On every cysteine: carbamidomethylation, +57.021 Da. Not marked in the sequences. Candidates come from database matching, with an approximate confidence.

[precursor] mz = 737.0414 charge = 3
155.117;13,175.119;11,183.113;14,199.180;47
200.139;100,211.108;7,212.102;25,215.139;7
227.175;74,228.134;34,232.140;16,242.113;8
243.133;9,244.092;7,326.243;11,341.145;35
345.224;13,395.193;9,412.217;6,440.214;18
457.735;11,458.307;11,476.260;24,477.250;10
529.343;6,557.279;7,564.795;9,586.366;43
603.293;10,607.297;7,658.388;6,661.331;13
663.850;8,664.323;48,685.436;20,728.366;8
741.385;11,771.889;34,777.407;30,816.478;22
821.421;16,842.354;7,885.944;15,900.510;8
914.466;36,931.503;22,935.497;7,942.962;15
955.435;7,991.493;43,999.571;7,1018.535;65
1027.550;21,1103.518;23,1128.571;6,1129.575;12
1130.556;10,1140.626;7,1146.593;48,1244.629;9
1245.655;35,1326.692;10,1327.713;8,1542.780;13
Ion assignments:
m/z 175.119: y1
m/z 232.140: y2
m/z 476.260: y4
m/z 607.297: y5
m/z 664.323: y6
m/z 777.407: y7
m/z 914.466: y8
m/z 457.735: y8^2
m/z 1027.550: y9
m/z 1140.626: y10
m/z 1326.692: y12
m/z 663.850: y12^2
m/z 728.366: y13^2
m/z 1542.780: y14
m/z 771.889: y14^2
m/z 821.421: y15^2
m/z 885.944: y16^2
m/z 942.962: y17^2
m/z 991.493: y18^2
m/z 661.331: y18^3
m/z 228.134: b2
m/z 211.108: b2-NH3
m/z 200.139: a2
m/z 199.180: int. II-CO
m/z 212.102: int. PN
m/z 215.139: int. EI-CO
m/z 227.175: int. II
m/z 243.133: int. EI
m/z 244.092: int. NE
m/z 341.145: int. PNE
m/z 440.214: int. PNEV
Proposed peptides:
  NIPNEVSEGEIIHLGMPFGR [high]
PTMs: none
Elemental formula: C97H153N27O30S
Error: +1.2 ppm
Explained intensity: 60%
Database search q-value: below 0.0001
Precursor neutral mass: 2208.102 Da
Order taken from the database: N1-I2, G9-E10, P17-F18

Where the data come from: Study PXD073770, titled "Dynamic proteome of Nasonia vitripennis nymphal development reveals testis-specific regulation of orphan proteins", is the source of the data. The specimen is from Nasonia vitripennis. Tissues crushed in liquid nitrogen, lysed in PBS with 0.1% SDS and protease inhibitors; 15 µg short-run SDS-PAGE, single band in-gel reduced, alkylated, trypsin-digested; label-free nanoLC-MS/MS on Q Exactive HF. Proteins were cut into peptides with trypsin. MS used: Q Exactive HF.